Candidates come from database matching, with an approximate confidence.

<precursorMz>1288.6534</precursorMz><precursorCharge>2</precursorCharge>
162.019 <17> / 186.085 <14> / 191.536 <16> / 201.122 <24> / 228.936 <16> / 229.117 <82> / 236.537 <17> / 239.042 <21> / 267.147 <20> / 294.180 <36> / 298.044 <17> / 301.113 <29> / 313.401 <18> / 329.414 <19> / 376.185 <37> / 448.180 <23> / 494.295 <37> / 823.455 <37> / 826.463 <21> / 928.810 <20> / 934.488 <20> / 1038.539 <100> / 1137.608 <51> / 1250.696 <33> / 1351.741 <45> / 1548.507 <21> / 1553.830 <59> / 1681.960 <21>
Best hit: VEFFDGQSITTTIVSQSLESLFK - 90%
Modifications: none
Theoretical neutral mass: 2575.3058 Da
Explained intensity: 72%
From protein: D-isomer specific 2-hydroxyacid dehydrogenase, NAD-binding (Fjoh_2461, A5FH27)
Measured neutral mass: 2575.292 Da
Matched peaks: 294.180 y2+, 494.295 y4+, 823.455 y7+, 1038.539 y9+, 1137.608 y10+, 1250.696 y11+, 1351.741 y12+, 1553.830 y14+, 229.117 b2+, 376.185 b3+, 934.488 y8-NH3+, 201.122 a2+, 186.085 int(GQ), 301.113 int(DGQ), 448.180 int(FDGQ)

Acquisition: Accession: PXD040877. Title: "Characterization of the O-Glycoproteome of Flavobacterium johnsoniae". The sample comes from Flavobacterium johnsoniae UW101. Recorded for this sample: strain: UW101; material: soluble fraction; extract: SDS-PAGE gel bands, trypsin digest. Proteins were cut into peptides with trypsin. Instrument = Orbitrap Fusion Lumos.